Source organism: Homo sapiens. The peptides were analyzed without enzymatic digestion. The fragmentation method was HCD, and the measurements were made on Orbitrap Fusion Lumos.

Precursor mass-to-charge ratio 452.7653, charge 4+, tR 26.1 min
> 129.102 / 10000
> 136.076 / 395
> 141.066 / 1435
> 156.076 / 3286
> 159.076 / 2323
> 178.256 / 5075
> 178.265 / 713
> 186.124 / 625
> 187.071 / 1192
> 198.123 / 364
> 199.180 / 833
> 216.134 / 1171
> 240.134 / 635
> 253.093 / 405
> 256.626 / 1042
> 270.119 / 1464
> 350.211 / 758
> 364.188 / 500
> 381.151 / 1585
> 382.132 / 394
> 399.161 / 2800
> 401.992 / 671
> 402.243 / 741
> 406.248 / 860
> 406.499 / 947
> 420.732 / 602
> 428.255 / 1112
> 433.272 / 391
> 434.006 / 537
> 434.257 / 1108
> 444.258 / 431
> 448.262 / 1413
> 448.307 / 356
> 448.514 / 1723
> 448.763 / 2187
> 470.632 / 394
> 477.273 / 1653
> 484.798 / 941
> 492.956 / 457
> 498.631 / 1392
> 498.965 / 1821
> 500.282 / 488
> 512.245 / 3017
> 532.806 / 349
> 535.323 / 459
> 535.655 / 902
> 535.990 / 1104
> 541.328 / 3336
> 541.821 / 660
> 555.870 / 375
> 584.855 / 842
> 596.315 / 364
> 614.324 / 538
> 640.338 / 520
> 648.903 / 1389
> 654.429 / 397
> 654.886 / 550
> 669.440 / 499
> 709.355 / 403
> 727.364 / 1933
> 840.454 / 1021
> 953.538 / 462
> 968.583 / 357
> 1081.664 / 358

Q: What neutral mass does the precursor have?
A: It is 1807.032 Da, since (m/z − 1.00728) × 4 gives that value.

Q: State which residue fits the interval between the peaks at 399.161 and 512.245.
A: The gap comes to 113.084. The residue that fits is leucine or isoleucine (L/I), residue mass 113.084.

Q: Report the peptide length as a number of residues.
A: The peptide is 16 residues long.

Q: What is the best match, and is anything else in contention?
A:
1. GEKGKNIKIISKIENH: near certain, 99%

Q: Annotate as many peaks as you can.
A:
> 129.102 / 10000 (n/a)
> 136.076 / 395 (n/a)
> 141.066 / 1435 (n/a)
> 156.076 / 3286 (y_1)
> 159.076 / 2323 (a_2)
> 178.256 / 5075 (n/a)
> 178.265 / 713 (n/a)
> 186.124 / 625 (KG internal)
> 187.071 / 1192 (b_2)
> 198.123 / 364 (SK-18 internal)
> 199.180 / 833 (n/a)
> 216.134 / 1171 (SK internal)
> 240.134 / 635 (n/a)
> 253.093 / 405 (y_2-17)
> 256.626 / 1042 (y_4^2+)
> 270.119 / 1464 (y_2)
> 350.211 / 758 (n/a)
> 364.188 / 500 (y_6^2+)
> 381.151 / 1585 (y_3-18)
> 382.132 / 394 (y_3-17)
> 399.161 / 2800 (y_3)
> 401.992 / 671 (n/a)
> 402.243 / 741 (n/a)
> 406.248 / 860 (y_14^4+)
> 406.499 / 947 (y_14^4+ 13C)
> 420.732 / 602 (y_7^2+)
> 428.255 / 1112 (b_8^2+)
> 433.272 / 391 (n/a)
> 434.006 / 537 (n/a)
> 434.257 / 1108 (n/a)
> 444.258 / 431 (n/a)
> 448.262 / 1413 (precursor-18^4+)
> 448.307 / 356 (n/a)
> 448.514 / 1723 (precursor-18^4+ 13C)
> 448.763 / 2187 (precursor-18^4+ 13C2)
> 470.632 / 394 (b_13^3+)
> 477.273 / 1653 (y_8^2+)
> 484.798 / 941 (b_9^2+)
> 492.956 / 457 (n/a)
> 498.631 / 1392 (y_13^3+)
> 498.965 / 1821 (y_13^3+ 13C)
> 500.282 / 488 (b_5)
> 512.245 / 3017 (y_4)
> 532.806 / 349 (y_9-17^2+)
> 535.323 / 459 (n/a)
> 535.655 / 902 (n/a)
> 535.990 / 1104 (n/a)
> 541.328 / 3336 (n/a)
> 541.821 / 660 (n/a)
> 555.870 / 375 (n/a)
> 584.855 / 842 (b_11^2+)
> 596.315 / 364 (b_6-18)
> 614.324 / 538 (b_6)
> 640.338 / 520 (y_5)
> 648.903 / 1389 (b_12^2+)
> 654.429 / 397 (n/a)
> 654.886 / 550 (y_11^2+)
> 669.440 / 499 (n/a)
> 709.355 / 403 (y_6-18)
> 727.364 / 1933 (n/a)
> 840.454 / 1021 (y_7)
> 953.538 / 462 (y_8)
> 968.583 / 357 (b_9)
> 1081.664 / 358 (b_10)